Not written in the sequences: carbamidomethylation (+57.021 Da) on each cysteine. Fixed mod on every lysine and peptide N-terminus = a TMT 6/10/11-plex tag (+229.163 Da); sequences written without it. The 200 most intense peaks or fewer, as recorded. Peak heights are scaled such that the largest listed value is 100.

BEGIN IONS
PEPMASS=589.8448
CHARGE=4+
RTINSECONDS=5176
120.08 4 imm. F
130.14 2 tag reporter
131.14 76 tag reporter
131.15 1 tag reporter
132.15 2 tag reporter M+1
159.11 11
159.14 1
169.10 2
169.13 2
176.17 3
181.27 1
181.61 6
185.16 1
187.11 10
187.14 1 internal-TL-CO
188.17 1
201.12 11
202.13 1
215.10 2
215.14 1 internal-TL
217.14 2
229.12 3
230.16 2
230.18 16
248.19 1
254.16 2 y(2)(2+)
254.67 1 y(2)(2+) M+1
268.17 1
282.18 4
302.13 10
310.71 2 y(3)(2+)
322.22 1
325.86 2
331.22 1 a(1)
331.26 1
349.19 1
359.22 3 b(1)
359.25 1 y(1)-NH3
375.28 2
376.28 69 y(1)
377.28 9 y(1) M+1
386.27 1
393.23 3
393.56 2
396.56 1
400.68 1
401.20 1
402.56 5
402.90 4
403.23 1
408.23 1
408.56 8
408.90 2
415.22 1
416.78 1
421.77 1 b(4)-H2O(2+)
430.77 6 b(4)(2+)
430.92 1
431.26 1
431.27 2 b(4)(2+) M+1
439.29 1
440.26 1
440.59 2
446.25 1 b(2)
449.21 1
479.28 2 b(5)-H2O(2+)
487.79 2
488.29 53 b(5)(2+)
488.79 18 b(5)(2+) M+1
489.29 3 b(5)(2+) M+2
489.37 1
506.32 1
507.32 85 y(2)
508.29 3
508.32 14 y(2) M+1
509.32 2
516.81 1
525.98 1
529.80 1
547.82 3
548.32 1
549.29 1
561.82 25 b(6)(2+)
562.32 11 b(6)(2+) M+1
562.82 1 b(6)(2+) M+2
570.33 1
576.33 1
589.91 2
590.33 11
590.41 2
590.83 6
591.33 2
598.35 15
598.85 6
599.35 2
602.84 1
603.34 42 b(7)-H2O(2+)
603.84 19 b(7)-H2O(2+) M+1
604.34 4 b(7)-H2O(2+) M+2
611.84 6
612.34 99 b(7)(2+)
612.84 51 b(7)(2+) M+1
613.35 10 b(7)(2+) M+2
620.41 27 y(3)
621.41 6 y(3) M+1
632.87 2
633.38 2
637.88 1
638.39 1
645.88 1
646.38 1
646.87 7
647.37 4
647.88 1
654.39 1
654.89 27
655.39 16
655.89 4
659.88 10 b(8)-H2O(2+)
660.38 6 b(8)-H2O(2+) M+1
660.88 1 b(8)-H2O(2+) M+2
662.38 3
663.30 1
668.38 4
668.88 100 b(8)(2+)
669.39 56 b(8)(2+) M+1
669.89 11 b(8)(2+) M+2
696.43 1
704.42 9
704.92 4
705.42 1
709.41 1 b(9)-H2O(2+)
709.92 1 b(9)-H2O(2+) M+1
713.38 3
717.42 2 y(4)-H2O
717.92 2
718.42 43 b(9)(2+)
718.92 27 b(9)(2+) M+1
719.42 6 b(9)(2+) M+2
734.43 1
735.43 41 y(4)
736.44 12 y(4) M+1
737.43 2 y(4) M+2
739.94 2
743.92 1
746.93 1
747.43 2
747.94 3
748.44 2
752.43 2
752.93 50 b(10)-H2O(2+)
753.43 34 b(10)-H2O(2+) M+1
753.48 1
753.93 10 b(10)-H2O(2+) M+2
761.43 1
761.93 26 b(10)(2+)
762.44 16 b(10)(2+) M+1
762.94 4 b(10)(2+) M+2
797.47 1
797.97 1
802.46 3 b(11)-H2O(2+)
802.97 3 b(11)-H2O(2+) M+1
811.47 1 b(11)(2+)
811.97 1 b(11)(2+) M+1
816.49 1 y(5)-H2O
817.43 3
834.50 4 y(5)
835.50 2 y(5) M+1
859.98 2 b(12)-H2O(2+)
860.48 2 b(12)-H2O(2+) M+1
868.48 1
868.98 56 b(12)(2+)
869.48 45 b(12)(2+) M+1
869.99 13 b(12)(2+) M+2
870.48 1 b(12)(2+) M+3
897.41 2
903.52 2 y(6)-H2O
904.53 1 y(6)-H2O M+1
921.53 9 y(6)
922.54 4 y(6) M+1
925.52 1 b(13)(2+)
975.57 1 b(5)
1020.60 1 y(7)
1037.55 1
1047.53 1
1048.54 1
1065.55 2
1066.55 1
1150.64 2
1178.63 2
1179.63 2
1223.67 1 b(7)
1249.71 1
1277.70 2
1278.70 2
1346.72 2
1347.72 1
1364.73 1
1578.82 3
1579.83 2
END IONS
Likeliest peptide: ESGKDFTLVSVDLMK, 0.99
Elemental formula: C97[13C]12H181N20[15N]3O31S
Matched intensity: 78%
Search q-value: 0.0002
Species: Escherichia coli

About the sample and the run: Biological source: Escherichia coli. Recorded for this sample: strain: DH5-alpha; material: cell lysate digest; medium: LB broth. Protein cleavage by trypsin. Precursors were fragmented using HCD; instrument: Orbitrap Fusion.